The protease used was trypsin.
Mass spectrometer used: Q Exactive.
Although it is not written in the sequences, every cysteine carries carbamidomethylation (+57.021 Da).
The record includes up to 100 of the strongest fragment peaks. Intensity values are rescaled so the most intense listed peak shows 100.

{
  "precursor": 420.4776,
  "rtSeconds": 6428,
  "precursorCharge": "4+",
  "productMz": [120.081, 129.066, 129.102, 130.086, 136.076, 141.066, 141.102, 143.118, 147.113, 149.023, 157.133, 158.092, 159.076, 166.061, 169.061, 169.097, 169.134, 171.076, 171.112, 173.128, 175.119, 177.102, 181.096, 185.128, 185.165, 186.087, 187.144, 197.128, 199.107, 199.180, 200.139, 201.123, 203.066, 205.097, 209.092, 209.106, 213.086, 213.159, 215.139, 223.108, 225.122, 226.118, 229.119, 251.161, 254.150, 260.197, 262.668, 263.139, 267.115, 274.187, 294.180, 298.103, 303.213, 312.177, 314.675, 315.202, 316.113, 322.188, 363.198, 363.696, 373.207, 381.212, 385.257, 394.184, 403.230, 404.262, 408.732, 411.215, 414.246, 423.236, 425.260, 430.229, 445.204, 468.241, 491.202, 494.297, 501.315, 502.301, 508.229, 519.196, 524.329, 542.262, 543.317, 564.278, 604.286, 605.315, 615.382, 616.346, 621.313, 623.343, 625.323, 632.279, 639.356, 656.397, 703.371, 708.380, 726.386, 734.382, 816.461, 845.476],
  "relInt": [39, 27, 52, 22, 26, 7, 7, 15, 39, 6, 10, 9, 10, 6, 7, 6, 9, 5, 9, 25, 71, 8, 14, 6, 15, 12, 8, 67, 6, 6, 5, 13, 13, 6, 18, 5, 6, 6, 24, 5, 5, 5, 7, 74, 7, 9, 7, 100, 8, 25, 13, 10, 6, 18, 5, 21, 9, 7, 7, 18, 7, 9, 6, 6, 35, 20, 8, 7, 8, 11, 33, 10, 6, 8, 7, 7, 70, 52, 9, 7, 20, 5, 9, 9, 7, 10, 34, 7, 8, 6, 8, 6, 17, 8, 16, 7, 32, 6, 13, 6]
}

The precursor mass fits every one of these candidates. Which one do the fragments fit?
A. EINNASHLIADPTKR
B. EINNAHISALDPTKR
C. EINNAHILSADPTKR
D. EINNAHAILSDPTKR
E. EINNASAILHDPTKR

Choose D, EINNAHAILSDPTKR. b and y ions matched in the spectrum: 7 for A, 7 for B, 7 for C, 10 for D and 7 for E.

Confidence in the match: secure, 99%
Fragment assignments:
175.119	y(1)
303.213	y(2)
404.262	y(3)
501.315	y(4)
251.161	y(4)++
616.346	y(5)
703.371	y(6)
816.461	y(7)
408.732	y(7)++
542.262	b(5)
158.092	y(1)-NH3
225.122	b(2)-H2O
215.139	a(2)
322.188	int. HAI
394.184	int. NAHA